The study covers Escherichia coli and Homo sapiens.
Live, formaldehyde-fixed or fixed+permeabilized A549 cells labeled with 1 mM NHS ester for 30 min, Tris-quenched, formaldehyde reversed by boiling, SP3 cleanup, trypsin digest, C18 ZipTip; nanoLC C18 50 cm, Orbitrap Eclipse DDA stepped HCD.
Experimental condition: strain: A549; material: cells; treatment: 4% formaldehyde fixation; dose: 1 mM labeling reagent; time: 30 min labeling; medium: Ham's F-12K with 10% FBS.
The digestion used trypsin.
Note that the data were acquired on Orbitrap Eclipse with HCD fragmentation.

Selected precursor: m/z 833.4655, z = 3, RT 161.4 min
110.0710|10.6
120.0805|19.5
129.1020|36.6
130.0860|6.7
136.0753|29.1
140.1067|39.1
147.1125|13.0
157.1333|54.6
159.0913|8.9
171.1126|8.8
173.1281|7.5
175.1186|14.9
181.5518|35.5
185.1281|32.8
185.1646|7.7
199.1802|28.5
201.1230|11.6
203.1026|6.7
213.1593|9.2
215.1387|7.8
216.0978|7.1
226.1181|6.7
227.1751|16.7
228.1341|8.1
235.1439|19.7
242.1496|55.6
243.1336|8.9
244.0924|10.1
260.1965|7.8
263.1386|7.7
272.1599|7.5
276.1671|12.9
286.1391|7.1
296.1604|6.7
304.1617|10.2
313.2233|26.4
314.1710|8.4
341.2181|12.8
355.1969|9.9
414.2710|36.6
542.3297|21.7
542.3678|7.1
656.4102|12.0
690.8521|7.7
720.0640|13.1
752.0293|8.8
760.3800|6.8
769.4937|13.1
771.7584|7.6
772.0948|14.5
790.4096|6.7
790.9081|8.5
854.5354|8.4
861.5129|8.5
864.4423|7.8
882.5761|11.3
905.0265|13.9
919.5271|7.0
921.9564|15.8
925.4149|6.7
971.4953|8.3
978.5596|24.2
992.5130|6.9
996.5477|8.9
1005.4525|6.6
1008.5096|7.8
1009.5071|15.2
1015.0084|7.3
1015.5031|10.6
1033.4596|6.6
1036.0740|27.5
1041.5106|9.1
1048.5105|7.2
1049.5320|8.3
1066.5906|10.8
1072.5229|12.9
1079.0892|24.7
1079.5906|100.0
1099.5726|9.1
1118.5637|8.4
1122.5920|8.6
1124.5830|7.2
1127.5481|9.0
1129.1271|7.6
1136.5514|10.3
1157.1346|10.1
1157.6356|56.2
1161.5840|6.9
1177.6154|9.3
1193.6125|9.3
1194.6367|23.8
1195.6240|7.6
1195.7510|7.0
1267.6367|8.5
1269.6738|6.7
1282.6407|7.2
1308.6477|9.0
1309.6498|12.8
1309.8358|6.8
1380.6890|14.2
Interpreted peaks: {"y1 +K": 147.1125, "y2 +L": 260.1965, "y4 +PG": 414.2710, "y5 +K": 542.3678, "y6 +N": 656.4102, "y7 +L": 769.4937, "y8 +L": 882.5761, "y17²⁺": 1036.0740, "y18²⁺ +S": 1079.5906, "y19²⁺ +V": 1129.1271, "y20²⁺ +G": 1157.6356, "y20³⁺": 772.0948, "b2 +AL": 185.1281, "b3 +G": 242.1496, "b4 +V": 341.2181, "y1-H2O": 129.1020, "y1-NH3": 130.0860, "a2": 157.1333, "a4": 313.2233, "H immonium": 110.0710, "F immonium": 120.0805}
Leading candidate: ALGVSNFSHFQIEK(cm)LLNKPGLK
Confidence in the match: 0.65
Other candidates: none in contention